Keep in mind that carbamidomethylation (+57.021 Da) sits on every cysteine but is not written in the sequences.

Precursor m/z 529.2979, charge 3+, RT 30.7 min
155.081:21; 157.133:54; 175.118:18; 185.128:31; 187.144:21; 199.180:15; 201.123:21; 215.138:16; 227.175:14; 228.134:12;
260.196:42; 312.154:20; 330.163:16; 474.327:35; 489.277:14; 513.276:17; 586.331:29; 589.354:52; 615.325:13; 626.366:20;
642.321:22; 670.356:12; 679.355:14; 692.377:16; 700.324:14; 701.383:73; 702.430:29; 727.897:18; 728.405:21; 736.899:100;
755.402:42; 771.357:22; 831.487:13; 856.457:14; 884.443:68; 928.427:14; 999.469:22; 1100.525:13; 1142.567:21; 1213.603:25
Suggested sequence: LAIRGDEELDTLIK
Match probability: 0.99
Calculated mass: 1584.8723 Da
Error: -0.3 ppm
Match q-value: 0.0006
Residues whose order the peaks leave open: I3-D6, I13-K14
Identified fragments:
260.196: y2
187.144: y3(2+)
474.327: y4
589.354: y5
831.487: y7
701.383: y12(2+)
736.899: y13(2+)
185.128: b2
626.366: b6
755.402: b7
884.443: b8
1213.603: b11
692.377: y12-H2O(2+)
727.897: y13-H2O(2+)
157.133: a2
199.180: internal LI-CO
215.138: internal TL
227.175: internal LI
312.154: internal LDT-H2O
330.163: internal LDT
728.405: y13-H2O(2+)+i

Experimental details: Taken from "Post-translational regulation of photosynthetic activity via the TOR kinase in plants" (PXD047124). Sample origin: Nicotiana benthamiana. The proteins had been digested by trypsin. Instrument and fragmentation method: Q Exactive, HCD.